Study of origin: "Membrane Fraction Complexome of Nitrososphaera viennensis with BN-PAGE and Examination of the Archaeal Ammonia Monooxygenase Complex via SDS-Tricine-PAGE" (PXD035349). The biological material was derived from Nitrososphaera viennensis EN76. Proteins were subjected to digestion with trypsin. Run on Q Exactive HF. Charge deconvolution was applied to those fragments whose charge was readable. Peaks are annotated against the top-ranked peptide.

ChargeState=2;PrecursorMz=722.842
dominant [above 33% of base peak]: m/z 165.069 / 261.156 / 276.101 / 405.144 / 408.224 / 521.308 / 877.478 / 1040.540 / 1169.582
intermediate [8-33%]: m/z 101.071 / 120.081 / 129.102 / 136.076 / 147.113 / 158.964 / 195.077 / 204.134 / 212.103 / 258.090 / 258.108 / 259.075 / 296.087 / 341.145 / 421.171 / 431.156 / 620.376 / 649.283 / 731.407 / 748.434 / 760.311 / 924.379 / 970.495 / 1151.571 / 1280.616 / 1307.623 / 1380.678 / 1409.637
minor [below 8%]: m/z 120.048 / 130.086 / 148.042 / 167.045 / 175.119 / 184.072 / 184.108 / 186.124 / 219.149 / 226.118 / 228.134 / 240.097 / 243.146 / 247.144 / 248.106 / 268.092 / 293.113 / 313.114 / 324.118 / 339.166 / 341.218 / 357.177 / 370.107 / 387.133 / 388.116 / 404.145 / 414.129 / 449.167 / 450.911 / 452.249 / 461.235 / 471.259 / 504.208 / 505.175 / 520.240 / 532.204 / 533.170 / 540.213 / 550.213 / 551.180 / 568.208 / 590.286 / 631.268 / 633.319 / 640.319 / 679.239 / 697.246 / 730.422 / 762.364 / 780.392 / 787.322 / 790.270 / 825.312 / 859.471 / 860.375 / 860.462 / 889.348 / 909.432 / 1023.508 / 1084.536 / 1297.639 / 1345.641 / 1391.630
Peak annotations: 147.11 y1 +K | 204.13 y2 +G | 261.16 y3 +G | 408.22 y4 +F | 521.31 y5 +L | 620.38 y6 +V | 748.43 y7 +Q | 877.48 y8 +E | 1040.54 y9 +Y | 1169.58 y10 +E | 1297.64 y11 +Q | 276.10 b2 +M(ox)Q | 405.14 b3 +E | 568.21 b4 +Y | 697.25 b5 +E | 825.31 b6 +Q | 924.38 b7 +V | 129.10 y1-18 | 130.09 y1-17 | 186.12 y2-18 | 243.15 y3-18 | 731.41 y7-17 | 859.47 y8-18 | 1023.51 y9-17 | 1151.57 y10-18 | 1280.62 y11-17 | 640.32 y11-18(2+) | 212.10 b2-64 | 258.09 b2-18 | 259.08 b2-17 | 341.15 b3-64 | 387.13 b3-18 | 388.12 b3-17 | 504.21 b4-64 | 551.18 b4-17 | 679.24 b5-18 | 860.38 b7-64 | 120.05 a1 | 248.11 a2 | 540.21 a4 | 228.13 internal QV | 240.10 internal QE-18 | 258.11 internal QE | 293.11 internal EY | 339.17 internal EQV-18 | 341.22 internal QVL | 357.18 internal EQV | 421.17 internal QEY | 520.24 internal YEQV | 550.21 internal QEYE | 101.07 Q immonium | 120.08 F immonium | 136.08 Y immonium
First choice: M(ox)QEYEQVLFGGK, 99%
Mods: oxidation on M1 | Elemental formula: C64H97N15O21S | Matched intensity: 75% | Bonds covered: 11 of 11 | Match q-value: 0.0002 | Protein: histidine kinase (NVIE_001570, A0A060HME2) | Location: 54-65 | Organism: Nitrososphaera viennensis | Measured neutral mass: 1443.669 Da | Residues the ladder does not order: none